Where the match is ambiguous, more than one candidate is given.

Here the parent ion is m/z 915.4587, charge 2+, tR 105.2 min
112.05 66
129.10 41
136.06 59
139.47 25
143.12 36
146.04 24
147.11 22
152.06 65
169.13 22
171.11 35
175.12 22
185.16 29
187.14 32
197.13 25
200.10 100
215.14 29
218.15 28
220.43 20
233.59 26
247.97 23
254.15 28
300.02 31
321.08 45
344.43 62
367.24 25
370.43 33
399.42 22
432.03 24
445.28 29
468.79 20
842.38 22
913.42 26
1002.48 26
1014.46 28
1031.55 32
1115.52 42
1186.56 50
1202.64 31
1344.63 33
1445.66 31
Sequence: GITITSAATTAFWSGM[+15.9949]AK
Conf.: confident
Matched intensity: 33%
Cleavages seen: 10 of 17
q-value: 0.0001
Protein match: Elongation factor G (fusA, P0A6N0)
Position in protein: 60-77
Fragment ions: y1-18 = 129.10, a2 = 143.12, y1 = 147.11, b2 = 171.11, y2 = 218.15, b3-18 = 254.15, b4-18 = 367.24, y7 = 842.38, y8 = 913.42, y9 = 1014.46, y10 = 1115.52, y11 = 1186.56, y13 = 1344.63, y14 = 1445.66

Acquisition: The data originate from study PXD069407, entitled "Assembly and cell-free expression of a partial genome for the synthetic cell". Conditions of this sample: material: cell-free expression reaction (PURE system); time: 16 h at 37 °C; extract: tryptic digest. The proteins had been digested by trypsin. Recorded on Q Exactive.